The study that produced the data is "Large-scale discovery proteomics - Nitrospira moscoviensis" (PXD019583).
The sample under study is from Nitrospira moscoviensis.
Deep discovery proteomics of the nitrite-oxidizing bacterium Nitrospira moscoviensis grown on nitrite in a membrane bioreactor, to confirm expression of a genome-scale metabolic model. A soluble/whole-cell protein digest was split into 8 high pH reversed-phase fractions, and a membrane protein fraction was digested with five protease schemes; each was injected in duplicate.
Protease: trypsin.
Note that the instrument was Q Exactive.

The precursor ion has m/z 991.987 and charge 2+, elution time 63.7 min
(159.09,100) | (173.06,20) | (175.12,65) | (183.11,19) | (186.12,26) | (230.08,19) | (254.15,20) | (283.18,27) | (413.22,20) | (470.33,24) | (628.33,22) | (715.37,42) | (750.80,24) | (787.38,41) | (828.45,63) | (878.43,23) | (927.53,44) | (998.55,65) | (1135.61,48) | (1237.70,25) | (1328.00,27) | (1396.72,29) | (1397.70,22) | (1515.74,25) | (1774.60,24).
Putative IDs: {"EVWTAC[Carbamidomethyl]THAVLSGPALDR": "probable"}
Monoisotopic mass: 1981.9680 Da | Explained intensity: 55% | Cleavages seen: 8 of 17 | Observed mass: 1981.959 Da | Order not fixed by the main ion series: E1-A5, C6-T7, G13-D17
What each peak is: 175.12 is y1; 628.33 is y6; 715.37 is y7; 828.45 is y8; 927.53 is y9; 998.55 is y10; 1135.61 is y11; 1396.72 is y13; 159.09 is imm. W